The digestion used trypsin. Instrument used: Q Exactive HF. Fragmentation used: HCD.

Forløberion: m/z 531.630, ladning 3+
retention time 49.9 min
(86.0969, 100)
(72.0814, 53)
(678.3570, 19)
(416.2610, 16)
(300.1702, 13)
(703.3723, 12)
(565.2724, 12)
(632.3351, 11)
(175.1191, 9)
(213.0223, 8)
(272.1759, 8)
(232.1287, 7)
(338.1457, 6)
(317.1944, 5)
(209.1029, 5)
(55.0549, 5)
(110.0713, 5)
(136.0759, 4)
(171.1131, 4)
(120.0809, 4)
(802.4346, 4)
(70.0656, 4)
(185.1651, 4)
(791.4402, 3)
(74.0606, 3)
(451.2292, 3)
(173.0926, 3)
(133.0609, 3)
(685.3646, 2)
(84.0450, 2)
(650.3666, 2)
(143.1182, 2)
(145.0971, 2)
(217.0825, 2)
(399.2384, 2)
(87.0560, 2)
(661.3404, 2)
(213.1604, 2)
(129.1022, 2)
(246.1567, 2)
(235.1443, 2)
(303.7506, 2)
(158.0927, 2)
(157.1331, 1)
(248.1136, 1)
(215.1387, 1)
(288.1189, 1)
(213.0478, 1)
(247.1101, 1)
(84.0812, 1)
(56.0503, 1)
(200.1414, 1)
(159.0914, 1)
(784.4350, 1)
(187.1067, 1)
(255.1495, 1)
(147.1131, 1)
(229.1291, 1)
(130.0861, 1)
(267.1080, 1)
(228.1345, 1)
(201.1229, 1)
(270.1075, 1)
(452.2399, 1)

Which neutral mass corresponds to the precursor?
Result 1591.868 Da; calc: (m/z − 1.00728) × 3.

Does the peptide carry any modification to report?
No, nothing to report.

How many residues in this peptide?
It contains 15 residues.

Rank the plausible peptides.
AHEINLLVATDVAAR
Certainty: very strong

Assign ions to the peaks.
y1 (175.12), y2 (246.16), y3 (317.19), y4 (416.26), y6 (632.34), y7 (703.37), y8 (802.43), b2 (209.10), b3 (338.15), b4 (451.23), b5 (565.27), b6 (678.36), b7 (791.44), y1-NH3 (158.09), y2-NH3 (229.13), y3-NH3 (300.17), y4-NH3 (399.24), y7-H2O (685.36), y8-H2O (784.44), int VA-CO (143.12), int AT-CO (145.10), int VA (171.11), int AT (173.09), int LV-CO (185.17), int LV (213.16), int TD (217.08), int IN (228.13), int HE (267.11), int ATD-H2O (270.11), int ATD (288.12), immonium V (72.08), immonium T (74.06), immonium E-H2O (84.05), immonium L/I (86.10), immonium N (87.06), immonium H (110.07)

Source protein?
Superfamily II DNA and RNA helicase (SrmB) (R53137_KAKDMLNK_01056, A0ABN9YUM9), residues 287 to 301 (shared; other genes: 1).